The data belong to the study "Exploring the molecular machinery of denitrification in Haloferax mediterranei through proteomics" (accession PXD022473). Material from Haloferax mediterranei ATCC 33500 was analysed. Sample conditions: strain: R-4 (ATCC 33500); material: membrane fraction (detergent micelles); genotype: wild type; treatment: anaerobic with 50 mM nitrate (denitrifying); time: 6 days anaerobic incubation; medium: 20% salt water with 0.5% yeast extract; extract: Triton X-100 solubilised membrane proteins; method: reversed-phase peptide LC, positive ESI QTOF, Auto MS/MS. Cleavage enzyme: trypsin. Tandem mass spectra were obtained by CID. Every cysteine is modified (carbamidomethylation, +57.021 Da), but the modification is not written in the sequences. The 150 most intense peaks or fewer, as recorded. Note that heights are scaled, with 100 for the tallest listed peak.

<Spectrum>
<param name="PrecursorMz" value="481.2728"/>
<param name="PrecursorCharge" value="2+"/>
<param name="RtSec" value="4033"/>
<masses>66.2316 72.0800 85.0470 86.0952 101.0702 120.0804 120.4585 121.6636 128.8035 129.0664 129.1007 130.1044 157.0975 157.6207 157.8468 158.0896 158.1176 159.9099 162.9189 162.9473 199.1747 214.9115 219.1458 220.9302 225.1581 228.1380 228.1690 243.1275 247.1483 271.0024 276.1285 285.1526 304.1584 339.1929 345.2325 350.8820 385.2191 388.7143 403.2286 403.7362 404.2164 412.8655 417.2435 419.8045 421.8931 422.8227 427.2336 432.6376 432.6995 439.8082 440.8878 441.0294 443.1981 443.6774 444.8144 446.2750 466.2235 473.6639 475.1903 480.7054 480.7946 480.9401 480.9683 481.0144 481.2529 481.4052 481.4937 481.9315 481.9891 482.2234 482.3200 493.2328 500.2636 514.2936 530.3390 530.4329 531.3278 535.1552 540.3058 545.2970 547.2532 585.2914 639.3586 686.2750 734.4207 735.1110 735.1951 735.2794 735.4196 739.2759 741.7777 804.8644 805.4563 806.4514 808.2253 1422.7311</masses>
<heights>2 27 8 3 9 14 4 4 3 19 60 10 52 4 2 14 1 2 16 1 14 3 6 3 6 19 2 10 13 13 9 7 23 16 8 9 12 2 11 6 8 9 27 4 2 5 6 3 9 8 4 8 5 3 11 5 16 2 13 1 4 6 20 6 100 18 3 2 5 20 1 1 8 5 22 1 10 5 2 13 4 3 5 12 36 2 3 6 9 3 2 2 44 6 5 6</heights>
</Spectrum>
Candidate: GVAGFLLER
P(correct): 90%
Modifications: none
Chemical formula: C44H72N12O12
Theoretical neutral mass: 960.5393 Da
Mass error: -8.5 ppm
Share of listed intensity explained: 40%
Bonds covered: 6 of 8
Protein match: DUF373 family protein (HFX_0856, I3R2W7)
Location: 310-318
Precursor neutral mass: 960.531 Da
Order taken from the database: G1-V2, E8-R9
Explained peaks:
mz,ion
72.08,imm V
86.10,imm L/I
101.07,int AG-CO
120.08,imm F
129.07,int AG
129.10,a2
130.10,a2 13C
157.10,b2
158.09,y1-NH3
228.14,b3
285.15,b4
304.16,y2
403.23,y7++
417.24,y3
530.34,y4
734.42,y6
805.46,y7